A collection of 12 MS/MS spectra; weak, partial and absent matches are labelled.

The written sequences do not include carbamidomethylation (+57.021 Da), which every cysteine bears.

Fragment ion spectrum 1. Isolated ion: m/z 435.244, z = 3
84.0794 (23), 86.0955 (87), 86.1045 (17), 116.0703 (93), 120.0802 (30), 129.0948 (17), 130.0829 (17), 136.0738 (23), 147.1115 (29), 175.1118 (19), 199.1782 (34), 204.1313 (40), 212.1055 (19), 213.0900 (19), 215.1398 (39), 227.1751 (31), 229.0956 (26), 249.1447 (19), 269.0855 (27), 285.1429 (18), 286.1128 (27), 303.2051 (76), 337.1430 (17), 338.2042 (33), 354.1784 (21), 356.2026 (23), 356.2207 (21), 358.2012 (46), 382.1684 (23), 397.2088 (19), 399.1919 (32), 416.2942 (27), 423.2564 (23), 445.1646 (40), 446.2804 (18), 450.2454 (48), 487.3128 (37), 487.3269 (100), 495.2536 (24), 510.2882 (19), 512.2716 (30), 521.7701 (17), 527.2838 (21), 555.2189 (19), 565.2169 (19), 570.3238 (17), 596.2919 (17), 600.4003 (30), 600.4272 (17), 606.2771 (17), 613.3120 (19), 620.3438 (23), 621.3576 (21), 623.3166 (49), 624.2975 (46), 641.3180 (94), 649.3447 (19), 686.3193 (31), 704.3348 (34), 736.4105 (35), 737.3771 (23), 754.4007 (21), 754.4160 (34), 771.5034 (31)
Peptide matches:
1. LLETCSIALVGK (prob. 0.99)
Interpreted peaks: {"imm L/I": 86.0955, "y1": 147.1115, "a2": 199.1782, "y2": 204.1313, "b2": 227.1751, "y3": 303.2051, "b3-18": 338.2042, "b3": 356.2207, "y4": 416.2942, "y5": 487.3269, "y6": 600.4003, "b6-18": 686.3193, "b6": 704.3348}

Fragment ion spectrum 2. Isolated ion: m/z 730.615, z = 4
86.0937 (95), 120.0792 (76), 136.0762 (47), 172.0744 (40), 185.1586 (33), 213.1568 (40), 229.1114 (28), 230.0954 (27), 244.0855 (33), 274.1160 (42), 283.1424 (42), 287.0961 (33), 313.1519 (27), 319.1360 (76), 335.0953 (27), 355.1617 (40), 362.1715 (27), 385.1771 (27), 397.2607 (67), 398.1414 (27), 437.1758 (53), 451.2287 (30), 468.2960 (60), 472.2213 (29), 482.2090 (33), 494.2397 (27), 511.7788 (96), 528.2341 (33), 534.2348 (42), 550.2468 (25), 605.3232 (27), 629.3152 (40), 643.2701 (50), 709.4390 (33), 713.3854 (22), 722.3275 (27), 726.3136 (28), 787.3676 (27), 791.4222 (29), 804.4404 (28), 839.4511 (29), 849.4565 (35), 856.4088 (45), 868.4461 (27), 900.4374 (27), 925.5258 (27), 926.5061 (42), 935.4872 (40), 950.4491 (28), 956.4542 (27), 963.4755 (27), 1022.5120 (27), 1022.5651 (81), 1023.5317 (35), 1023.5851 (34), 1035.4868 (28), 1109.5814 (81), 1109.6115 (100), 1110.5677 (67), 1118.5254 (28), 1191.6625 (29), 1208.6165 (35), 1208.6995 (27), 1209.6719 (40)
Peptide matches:
1. GNFYIFDVLDQDGNIVSPSEIQAHLK (prob. 0.90)
Interpreted peaks: {"imm L/I": 86.0937, "imm F": 120.0792, "imm Y": 136.0762, "b2": 172.0744, "b3": 319.1360, "int. FDV": 362.1715, "y3": 397.2607, "y4": 468.2960, "b4": 482.2090, "y9^2": 511.7788, "y6": 709.4390, "y16^2": 868.4461, "y8": 925.5258, "b8": 956.4542, "y9": 1022.5651, "y19-17^2": 1023.5317, "y10": 1109.5814}

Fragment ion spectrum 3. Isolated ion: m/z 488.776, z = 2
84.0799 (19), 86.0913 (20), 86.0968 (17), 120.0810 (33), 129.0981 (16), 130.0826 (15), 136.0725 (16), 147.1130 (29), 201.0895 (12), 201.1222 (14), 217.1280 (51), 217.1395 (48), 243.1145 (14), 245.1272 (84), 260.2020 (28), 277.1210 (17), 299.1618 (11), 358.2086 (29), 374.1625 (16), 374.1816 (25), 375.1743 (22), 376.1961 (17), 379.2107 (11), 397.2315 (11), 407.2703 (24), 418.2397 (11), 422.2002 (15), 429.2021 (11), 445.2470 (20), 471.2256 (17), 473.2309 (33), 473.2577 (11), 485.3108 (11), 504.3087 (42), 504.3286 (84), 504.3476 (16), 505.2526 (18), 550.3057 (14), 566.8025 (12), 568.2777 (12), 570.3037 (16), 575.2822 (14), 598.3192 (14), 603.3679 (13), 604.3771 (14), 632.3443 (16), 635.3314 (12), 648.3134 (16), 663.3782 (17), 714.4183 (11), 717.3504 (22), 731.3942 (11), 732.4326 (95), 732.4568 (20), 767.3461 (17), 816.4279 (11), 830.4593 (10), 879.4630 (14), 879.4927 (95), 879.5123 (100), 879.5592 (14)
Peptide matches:
1. PFEVPFLK (prob. 0.80)
2. LMQTDKLK (prob. 0.10)
The evidence is split between these peptides.
Interpreted peaks (best match): {"imm K-17": 84.0799, "imm L/I": 86.0968, "imm F": 120.0810, "y1": 147.1130, "b2": 245.1272, "y2": 260.2020, "y6-17^2": 358.2086, "y3": 407.2703, "a4": 445.2470, "b4": 473.2309, "y4": 504.3087, "y6-18": 714.4183, "b6": 717.3504, "y6": 732.4326, "b7": 830.4593, "y7": 879.4927}

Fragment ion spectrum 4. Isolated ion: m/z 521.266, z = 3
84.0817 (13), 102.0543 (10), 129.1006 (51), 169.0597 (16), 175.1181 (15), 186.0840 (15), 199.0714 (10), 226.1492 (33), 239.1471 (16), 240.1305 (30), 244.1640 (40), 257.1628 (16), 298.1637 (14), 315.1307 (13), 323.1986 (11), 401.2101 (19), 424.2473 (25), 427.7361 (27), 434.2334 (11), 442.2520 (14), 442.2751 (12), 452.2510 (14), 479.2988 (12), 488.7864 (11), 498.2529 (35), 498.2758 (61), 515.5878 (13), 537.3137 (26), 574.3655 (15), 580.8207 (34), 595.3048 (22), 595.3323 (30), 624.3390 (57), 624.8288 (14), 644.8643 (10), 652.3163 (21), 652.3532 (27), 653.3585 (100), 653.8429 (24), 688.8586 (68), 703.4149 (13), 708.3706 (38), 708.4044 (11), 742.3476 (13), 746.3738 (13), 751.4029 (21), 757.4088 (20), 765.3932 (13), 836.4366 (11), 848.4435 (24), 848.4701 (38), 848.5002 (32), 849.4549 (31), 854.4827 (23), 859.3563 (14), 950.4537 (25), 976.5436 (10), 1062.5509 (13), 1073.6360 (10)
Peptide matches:
1. ANESSPKPVGPPPER (prob. 0.99)
Interpreted peaks: {"imm K-17": 84.0817, "imm E": 102.0543, "b2-17": 169.0597, "y1": 175.1181, "b2": 186.0840, "y5^2": 298.1637, "b3": 315.1307, "y3": 401.2101, "int. PKPVG": 479.2988, "y9^2": 488.7864, "y4": 498.2758, "precursor-17^3": 515.5878, "y10^2": 537.3137, "y11^2": 580.8207, "y12^2": 624.3390, "y6": 652.3532, "y13^2": 688.8586, "y7": 751.4029, "y8": 848.4701, "b10-17": 950.4537, "y9": 976.5436}

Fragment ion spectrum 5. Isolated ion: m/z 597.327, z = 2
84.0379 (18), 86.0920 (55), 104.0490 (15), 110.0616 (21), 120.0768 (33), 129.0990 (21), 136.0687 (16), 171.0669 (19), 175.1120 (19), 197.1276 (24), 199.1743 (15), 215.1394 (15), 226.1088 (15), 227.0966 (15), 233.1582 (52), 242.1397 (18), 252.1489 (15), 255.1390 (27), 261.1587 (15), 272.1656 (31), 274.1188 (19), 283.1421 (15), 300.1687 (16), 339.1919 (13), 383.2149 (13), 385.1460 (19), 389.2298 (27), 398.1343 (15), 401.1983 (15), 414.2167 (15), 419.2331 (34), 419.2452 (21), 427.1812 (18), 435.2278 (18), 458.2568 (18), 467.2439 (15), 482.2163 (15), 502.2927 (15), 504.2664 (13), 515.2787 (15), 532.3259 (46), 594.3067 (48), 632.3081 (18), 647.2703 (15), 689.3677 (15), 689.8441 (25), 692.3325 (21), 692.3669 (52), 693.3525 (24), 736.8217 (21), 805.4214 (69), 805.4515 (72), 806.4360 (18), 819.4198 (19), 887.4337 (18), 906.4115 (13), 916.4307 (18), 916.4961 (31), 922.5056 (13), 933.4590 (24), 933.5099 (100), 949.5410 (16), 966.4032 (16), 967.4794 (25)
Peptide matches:
1. FLQLCIFPR (prob. 0.99)
Interpreted peaks: {"b2": 261.1587, "y3": 419.2452, "y7^2": 467.2439, "b4": 502.2927, "y8-17^2": 515.2787, "y4": 532.3259, "y5": 692.3669, "y6": 805.4515, "y7-17": 916.4961, "b7": 922.5056, "y7": 933.5099}

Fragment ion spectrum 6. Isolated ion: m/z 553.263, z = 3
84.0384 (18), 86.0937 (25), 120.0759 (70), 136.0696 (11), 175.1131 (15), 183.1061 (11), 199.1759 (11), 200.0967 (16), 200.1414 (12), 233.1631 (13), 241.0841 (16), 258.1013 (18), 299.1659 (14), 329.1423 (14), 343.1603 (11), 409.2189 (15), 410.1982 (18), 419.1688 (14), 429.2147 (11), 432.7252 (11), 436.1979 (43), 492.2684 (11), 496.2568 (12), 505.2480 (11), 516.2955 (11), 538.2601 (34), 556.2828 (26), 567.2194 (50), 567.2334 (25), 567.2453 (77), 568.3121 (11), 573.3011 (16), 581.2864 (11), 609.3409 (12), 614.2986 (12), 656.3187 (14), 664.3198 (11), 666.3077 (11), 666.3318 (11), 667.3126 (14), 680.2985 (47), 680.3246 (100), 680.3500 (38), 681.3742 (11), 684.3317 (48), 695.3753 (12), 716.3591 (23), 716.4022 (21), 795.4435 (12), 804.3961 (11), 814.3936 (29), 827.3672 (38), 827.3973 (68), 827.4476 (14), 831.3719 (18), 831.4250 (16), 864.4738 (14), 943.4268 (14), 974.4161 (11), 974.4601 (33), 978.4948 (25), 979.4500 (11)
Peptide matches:
1. QVAQEQFFLMCTR (prob. 0.99)
Interpreted peaks: {"imm L/I": 86.0937, "a2": 200.1414, "b3": 299.1659, "b4-18": 409.2189, "b4-17": 410.1982, "y3-17": 419.1688, "y3": 436.1979, "b5-18": 538.2601, "b5": 556.2828, "y4": 567.2334, "b6-18": 666.3318, "b6-17": 667.3126, "y5": 680.3246, "b6": 684.3317, "y6": 827.3973, "y7": 974.4601}

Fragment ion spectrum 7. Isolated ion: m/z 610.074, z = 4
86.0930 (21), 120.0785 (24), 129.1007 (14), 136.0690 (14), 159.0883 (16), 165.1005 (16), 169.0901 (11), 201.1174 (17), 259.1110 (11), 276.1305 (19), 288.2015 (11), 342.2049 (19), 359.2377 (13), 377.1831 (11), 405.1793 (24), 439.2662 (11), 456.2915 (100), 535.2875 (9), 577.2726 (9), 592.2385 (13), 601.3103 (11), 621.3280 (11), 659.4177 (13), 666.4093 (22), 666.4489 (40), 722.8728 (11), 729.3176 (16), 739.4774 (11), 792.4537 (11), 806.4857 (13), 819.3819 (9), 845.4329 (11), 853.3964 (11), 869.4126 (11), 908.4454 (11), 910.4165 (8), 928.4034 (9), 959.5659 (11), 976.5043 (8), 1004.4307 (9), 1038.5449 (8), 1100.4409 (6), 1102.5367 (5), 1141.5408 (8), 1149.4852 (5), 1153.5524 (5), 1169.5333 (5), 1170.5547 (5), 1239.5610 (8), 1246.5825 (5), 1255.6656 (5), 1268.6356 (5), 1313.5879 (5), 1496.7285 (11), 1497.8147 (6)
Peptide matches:
1. FQEYIDAHPETIVLDPLPAIR (prob. 0.90)
Interpreted peaks: {"imm L/I": 86.0930, "imm F": 120.0785, "b2-17": 259.1110, "b2": 276.1305, "y2": 288.2015, "y3-17": 342.2049, "y3": 359.2377, "a3": 377.1831, "b3": 405.1793, "y4-17": 439.2662, "y4": 456.2915, "b8": 1004.4307, "b11-18": 1313.5879}

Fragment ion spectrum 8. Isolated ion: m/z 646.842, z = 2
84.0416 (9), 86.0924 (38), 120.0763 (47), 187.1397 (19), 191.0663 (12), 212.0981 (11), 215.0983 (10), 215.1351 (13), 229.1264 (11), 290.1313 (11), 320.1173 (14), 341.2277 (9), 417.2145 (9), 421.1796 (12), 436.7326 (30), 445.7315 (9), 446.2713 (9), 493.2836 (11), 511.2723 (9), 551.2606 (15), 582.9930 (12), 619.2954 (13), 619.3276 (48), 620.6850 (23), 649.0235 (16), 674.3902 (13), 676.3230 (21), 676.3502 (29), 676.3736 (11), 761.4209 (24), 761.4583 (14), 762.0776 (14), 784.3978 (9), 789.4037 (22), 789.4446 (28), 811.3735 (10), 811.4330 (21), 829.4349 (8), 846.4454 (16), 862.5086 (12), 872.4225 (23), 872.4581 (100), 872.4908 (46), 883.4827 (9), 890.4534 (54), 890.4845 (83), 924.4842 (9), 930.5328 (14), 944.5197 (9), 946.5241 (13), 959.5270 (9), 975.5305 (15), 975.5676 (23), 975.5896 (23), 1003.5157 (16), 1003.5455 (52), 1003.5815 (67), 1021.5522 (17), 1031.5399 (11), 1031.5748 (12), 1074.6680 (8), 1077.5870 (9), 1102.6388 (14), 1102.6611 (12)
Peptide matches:
1. RALYDGLTLVDG (prob. 0.99)
Interpreted peaks: {"y2": 191.0663, "y3": 290.1313, "b3": 341.2277, "b8-18^2": 436.7326, "b8^2": 445.7315, "b9-18^2": 493.2836, "b5": 619.3276, "b6": 676.3502, "y8": 789.4037, "b8-18": 872.4581, "b8": 890.4845, "a9": 975.5676, "b9": 1003.5455, "b10": 1102.6388}

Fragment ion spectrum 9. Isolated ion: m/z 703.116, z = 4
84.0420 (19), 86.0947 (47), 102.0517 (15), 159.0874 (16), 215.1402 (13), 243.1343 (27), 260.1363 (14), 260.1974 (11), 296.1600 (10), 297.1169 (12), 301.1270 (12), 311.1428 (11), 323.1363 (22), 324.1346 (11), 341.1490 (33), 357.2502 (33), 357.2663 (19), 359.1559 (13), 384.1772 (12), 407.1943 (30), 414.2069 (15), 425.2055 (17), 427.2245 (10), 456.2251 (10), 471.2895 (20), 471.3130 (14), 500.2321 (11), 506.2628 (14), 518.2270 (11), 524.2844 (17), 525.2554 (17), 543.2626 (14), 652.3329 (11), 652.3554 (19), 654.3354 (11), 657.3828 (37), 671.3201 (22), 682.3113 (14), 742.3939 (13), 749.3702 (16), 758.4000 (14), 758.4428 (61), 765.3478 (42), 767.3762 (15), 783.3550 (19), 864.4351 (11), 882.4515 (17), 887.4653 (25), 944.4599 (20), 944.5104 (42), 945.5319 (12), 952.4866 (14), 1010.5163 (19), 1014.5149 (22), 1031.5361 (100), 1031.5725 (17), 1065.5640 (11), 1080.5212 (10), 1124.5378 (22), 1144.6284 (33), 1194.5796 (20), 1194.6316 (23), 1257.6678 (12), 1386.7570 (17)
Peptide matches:
1. ETQPPETVQNWIELLSGETWNPLK (prob. 0.90)
Interpreted peaks: {"imm L/I": 86.0947, "y2": 260.1974, "b3-18": 341.1490, "y3": 357.2502, "b3": 359.1559, "int. PPET": 425.2055, "y4": 471.2895, "int. PPETVQ": 652.3329, "y5": 657.3828, "b6": 682.3113, "b7-18": 765.3478, "b7": 783.3550, "y7": 887.4653, "y9": 1031.5361, "b10": 1124.5378, "y11": 1257.6678}

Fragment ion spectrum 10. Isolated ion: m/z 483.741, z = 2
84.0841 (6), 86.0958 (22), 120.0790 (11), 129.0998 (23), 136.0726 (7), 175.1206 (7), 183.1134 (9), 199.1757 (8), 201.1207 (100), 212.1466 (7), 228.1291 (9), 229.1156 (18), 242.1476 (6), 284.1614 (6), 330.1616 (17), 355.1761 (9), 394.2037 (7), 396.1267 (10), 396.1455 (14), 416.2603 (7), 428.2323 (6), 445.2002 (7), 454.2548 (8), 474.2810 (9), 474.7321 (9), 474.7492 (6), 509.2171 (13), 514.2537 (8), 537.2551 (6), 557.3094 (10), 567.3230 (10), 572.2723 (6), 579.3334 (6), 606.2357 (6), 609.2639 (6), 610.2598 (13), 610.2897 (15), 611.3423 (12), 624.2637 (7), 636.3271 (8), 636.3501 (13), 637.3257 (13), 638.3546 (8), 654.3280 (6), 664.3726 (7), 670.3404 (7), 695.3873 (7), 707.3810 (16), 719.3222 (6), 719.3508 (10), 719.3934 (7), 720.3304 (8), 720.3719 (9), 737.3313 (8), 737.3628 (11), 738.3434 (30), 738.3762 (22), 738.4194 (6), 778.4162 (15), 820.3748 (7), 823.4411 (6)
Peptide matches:
1. EVTM[+15.9949]ELTK (prob. 0.95)
Interpreted peaks: {"imm L/I": 86.0958, "y1-18": 129.0998, "a2": 201.1207, "b2": 229.1156, "b3": 330.1616, "precursor-18^2": 474.7321, "b5": 606.2357, "y5": 637.3257, "b6": 719.3222, "y6-18": 720.3719, "y6": 738.3762, "b7": 820.3748}

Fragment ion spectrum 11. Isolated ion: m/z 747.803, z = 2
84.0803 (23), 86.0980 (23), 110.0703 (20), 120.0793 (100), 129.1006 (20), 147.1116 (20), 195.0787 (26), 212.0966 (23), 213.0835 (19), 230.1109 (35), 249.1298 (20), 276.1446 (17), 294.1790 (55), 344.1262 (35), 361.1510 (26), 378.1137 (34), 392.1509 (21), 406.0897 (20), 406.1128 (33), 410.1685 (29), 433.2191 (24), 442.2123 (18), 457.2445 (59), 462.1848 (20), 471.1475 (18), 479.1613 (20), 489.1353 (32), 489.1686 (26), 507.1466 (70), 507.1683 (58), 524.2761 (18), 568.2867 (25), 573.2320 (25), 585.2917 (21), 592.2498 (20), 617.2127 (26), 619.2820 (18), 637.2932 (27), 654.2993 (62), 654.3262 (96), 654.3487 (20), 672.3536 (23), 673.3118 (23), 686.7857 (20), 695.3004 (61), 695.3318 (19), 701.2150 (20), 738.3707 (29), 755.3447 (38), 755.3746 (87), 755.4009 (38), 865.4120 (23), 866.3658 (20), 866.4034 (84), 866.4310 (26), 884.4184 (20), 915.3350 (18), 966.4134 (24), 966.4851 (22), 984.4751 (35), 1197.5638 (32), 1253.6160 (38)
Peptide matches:
1. CTRDECDTYFK (prob. 0.90)
Interpreted peaks: {"imm K-17": 84.0803, "imm F": 120.0793, "y1-18": 129.1006, "y1": 147.1116, "y2": 294.1790, "y3": 457.2445, "y5": 673.3118}

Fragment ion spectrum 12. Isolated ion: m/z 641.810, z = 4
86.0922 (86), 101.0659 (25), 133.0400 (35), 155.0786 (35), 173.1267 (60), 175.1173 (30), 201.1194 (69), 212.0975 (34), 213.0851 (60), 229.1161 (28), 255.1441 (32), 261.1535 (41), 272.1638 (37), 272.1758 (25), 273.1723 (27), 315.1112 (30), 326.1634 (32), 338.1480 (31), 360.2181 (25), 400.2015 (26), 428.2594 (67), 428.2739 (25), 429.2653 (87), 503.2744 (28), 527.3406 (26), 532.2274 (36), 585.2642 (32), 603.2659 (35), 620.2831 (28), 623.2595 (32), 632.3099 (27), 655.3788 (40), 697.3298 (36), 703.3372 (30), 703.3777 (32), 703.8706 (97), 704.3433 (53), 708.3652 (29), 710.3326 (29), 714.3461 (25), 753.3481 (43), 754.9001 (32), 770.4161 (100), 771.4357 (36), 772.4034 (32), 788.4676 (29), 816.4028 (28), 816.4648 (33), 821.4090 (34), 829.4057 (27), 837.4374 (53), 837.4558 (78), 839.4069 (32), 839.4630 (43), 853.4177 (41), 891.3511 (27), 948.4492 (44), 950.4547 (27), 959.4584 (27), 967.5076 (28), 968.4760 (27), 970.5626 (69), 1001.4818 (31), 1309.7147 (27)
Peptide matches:
1. SSIEDAQCPGLPDLIEENHVVNK (prob. 0.90)
Interpreted peaks: {"y2": 261.1535, "y3": 360.2181, "b5": 532.2274, "b6": 603.2659, "y12^2": 703.8706, "y15^2": 837.4374, "b8": 891.3511, "y8-18": 950.4547, "y8": 968.4760}

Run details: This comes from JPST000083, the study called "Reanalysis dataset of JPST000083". Species sampled: Homo sapiens. Protein digestion was performed with trypsin. Measured on TripleTOF 5600.